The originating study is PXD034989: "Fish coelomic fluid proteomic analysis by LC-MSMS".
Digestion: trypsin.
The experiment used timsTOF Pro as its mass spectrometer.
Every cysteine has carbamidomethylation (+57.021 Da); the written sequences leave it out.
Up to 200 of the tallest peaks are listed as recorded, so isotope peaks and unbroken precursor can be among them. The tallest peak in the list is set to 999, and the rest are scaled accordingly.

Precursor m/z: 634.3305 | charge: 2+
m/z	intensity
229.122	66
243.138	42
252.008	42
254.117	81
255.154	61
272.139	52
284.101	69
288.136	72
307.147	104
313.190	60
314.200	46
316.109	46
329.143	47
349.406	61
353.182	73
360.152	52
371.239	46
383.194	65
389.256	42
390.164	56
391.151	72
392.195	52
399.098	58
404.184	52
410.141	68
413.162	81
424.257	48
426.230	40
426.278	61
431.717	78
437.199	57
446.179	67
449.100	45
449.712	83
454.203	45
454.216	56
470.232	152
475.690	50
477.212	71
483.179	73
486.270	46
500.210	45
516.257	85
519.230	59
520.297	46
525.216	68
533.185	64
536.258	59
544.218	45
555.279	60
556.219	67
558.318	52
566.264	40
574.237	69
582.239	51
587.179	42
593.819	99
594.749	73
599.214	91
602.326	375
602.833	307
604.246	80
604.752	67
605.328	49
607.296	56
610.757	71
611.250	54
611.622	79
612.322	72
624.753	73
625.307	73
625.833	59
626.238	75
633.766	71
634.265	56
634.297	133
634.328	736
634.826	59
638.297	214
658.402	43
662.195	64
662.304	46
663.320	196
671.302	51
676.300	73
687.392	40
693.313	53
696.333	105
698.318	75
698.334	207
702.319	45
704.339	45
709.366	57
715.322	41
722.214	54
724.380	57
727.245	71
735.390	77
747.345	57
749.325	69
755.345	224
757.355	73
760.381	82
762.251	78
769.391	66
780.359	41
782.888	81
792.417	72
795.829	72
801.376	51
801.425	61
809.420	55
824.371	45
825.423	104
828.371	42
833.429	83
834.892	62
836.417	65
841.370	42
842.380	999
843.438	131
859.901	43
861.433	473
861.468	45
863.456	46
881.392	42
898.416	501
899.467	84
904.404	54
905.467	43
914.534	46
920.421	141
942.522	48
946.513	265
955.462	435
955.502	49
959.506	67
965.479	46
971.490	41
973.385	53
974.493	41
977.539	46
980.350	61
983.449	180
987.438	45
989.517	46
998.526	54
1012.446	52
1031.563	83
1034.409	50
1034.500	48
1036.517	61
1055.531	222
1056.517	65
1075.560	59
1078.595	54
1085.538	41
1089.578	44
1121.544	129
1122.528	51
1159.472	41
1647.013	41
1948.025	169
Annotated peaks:
mz,ion
605.328,y5
899.467,y7
272.139,b2
516.257,b4
663.320,b5
760.381,b6
861.433,b7
974.493,b8
1121.544,b9
735.390,y6-NH3
833.429,a7
946.513,a8
602.326,precursor-CH4SO++
634.328,precursor++
602.833,precursor-CH4SO++ 13C
634.826,precursor++ 13C
Proposed sequence: DRPFFPTLM[+15.9949]K, high
Mods: oxidation on M9; Molecular formula: C59H90N14O15S; Precursor mass error: +2.7 ppm; Matched intensity: 21%; Protein match: Nucleoside diphosphate kinase (LOC118494278, A0A8C9XU58); Residues: 58-67; Order taken from the database: D1-R2